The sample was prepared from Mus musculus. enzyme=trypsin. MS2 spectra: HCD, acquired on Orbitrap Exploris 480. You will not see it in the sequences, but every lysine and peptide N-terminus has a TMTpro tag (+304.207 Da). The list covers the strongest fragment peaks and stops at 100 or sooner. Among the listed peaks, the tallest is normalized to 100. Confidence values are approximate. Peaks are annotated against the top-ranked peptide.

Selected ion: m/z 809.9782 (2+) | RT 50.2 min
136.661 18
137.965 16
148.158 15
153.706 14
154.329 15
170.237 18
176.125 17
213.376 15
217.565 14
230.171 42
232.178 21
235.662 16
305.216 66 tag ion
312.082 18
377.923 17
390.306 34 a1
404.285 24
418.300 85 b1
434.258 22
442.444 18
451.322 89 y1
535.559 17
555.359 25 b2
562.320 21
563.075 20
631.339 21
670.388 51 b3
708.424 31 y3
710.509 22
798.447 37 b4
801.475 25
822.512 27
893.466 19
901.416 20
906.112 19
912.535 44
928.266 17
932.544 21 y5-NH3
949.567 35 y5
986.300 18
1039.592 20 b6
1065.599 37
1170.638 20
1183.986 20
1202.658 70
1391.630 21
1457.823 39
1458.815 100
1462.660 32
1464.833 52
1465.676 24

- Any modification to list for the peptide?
  None.

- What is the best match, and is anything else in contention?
  IHDQIQEK
Reliability: 0.98

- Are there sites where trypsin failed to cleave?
  No missed sites.

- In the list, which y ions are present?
  y1, y3 and y5.

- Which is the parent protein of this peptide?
  Nesprin-1 (Syne1, Q6ZWR6), residues 5407 to 5414.

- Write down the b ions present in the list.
  b1, b2, b3, b4 and b6.